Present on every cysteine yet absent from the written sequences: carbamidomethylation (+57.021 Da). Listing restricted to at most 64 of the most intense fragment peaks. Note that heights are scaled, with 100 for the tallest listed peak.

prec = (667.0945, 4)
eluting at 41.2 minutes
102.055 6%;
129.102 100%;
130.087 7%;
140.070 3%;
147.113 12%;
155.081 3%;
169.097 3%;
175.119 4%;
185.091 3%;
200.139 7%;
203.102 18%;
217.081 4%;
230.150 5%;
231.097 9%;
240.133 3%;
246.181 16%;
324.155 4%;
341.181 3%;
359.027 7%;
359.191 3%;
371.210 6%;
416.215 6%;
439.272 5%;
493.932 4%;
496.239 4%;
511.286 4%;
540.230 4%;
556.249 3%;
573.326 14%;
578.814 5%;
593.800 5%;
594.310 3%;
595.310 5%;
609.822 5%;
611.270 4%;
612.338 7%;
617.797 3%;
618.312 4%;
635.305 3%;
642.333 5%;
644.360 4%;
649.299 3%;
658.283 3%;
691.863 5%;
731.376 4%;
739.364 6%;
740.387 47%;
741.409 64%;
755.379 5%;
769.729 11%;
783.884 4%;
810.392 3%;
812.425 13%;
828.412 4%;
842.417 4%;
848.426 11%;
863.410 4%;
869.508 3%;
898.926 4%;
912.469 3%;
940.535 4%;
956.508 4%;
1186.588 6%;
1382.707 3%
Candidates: {"TEKGPVETKSEPPESEAKPAPTEVK": "99%"}
Monoisotopic mass: 2664.3494 Da | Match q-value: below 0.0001
Identified fragments:
102.055 6% imm. E;
129.102 100% y1-H2O;
130.087 7% y1-NH3;
140.070 3% ?;
147.113 12% y1;
155.081 3% int. GP;
169.097 3% int. PA;
175.119 4% ?;
185.091 3% ?;
200.139 7% int. AK;
203.102 18% a2;
217.081 4% int. SE;
230.150 5% int. TK;
231.097 9% b2;
240.133 3% ?;
246.181 16% y2;
324.155 4% int. EPP;
341.181 3% b3-H2O;
359.027 7% ?;
359.191 3% b3;
371.210 6% y7^2+;
416.215 6% b4;
439.272 5% ?;
493.932 4% y14^3+;
496.239 4% b5-NH3;
511.286 4% ?;
540.230 4% int. PPESE;
556.249 3% ?;
573.326 14% y5;
578.814 5% y11^2+;
593.800 5% b11^2+;
594.310 3% ?;
595.310 5% b6-NH3;
609.822 5% ?;
611.270 4% int. PPESEA;
612.338 7% b6;
617.797 3% ?;
618.312 4% ?;
635.305 3% ?;
642.333 5% b12^2+;
644.360 4% y6;
649.299 3% ?;
658.283 3% ?;
691.863 5% y13^2+;
731.376 4% y14-H2O^2+;
739.364 6% ?;
740.387 47% y14^2+;
741.409 64% y7;
755.379 5% b14^2+;
769.729 11% y22^3+;
783.884 4% ?;
810.392 3% ?;
812.425 13% y23^3+;
828.412 4% ?;
842.417 4% b8;
848.426 11% y16^2+;
863.410 4% b16^2+;
869.508 3% y8;
898.926 4% b17^2+;
912.469 3% y17^2+;
940.535 4% y9;
956.508 4% ?;
1186.588 6% b11;
1382.707 3% y13

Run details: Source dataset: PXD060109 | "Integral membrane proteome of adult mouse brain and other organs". Biological source: Mus musculus. Sample details: genotype: wild type; material: forebrain; extract: integral membrane fraction (carbonate-extracted); time: adult. The protease used was trypsin.